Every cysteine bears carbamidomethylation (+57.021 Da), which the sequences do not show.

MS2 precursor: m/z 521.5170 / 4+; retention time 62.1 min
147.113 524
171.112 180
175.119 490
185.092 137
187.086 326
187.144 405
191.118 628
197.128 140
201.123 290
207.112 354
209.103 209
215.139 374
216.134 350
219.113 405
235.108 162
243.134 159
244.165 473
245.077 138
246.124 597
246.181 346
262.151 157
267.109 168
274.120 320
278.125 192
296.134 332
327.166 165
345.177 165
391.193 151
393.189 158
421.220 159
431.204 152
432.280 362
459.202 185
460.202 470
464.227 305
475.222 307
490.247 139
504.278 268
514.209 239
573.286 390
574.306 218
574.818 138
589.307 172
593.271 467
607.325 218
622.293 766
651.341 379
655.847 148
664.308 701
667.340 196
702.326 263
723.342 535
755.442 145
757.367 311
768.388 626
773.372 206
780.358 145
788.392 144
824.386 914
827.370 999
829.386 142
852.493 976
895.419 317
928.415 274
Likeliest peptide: SKEDLEAYSAHPSHVSVVK (0.99)
Elemental formula: C91H143N25O31
Backbone bonds with an ion: 11 of 18
From protein: Stress-response A/B barrel domain-containing protein (LOC100527770, C6T5C9)
Residues: 99-117
Organism: Glycine max
Neutral mass: 2082.039 Da
Stretches of unproven order: S1-K2, Y8-H11, S13-V15, S16-V17
What each peak is:
y1	147.113
b2	216.134
y2	246.181
SAH-18 internal	278.125
SAH internal	296.134
b3-18	327.166
b3	345.177
SAHP internal	393.189
PSHV internal	421.220
y4	432.280
b4	460.202
b5	573.286
y12^2	655.847
b6	702.326
y7	755.442
b7	773.372
y8	852.493

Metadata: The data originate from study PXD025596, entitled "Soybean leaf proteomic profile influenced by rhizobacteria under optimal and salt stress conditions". The sample was obtained from Glycine max. Sample conditions: material: leaf; setting: growth chamber, vermiculite; time: 28 days after planting. Proteins were proteolysed with trypsin. Which instrument? Q Exactive HF.